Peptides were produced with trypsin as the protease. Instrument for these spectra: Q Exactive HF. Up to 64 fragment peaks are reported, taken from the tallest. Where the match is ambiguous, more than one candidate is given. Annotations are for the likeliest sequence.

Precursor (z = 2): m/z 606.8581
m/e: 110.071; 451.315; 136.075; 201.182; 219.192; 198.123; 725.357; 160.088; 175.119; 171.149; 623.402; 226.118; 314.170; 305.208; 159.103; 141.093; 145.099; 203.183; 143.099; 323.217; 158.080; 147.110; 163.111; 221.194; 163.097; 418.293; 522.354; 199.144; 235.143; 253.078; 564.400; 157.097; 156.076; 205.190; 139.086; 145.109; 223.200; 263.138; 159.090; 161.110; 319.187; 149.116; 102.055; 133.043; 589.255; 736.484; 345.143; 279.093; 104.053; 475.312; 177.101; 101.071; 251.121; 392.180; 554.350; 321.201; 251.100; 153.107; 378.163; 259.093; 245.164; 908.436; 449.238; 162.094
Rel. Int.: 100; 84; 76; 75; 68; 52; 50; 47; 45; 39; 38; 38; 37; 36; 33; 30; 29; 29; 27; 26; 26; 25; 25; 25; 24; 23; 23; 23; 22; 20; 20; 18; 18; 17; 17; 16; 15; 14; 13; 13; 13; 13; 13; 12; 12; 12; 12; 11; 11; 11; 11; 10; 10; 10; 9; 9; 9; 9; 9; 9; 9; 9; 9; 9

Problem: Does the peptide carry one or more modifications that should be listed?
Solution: Yes. The peptide carries the following: an iTRAQ 8-plex tag on K8.

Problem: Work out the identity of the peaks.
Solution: 451.315 [y1] | 522.354 [y2] | 623.402 [y3] | 736.484 [y4] | 199.144 [b2] | 314.170 [b3] | 171.149 [a2] | 378.163 [int VDY] | 392.180 [int DYL] | 449.238 [int YLTA] | 136.075 [immonium Y]

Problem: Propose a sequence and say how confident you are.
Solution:
  VVDYLTAK[iTRAQ8plex] (99%)

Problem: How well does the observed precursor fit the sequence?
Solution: That is an error of -4.3 ppm, since the calculated m/z is 606.8607.

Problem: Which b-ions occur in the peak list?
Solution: b2 and b3.

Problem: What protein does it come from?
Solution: Organellar Rab protein (Rab, A0A185KJ11), residues 133 to 140 (other genes whose proteins hold it: 1).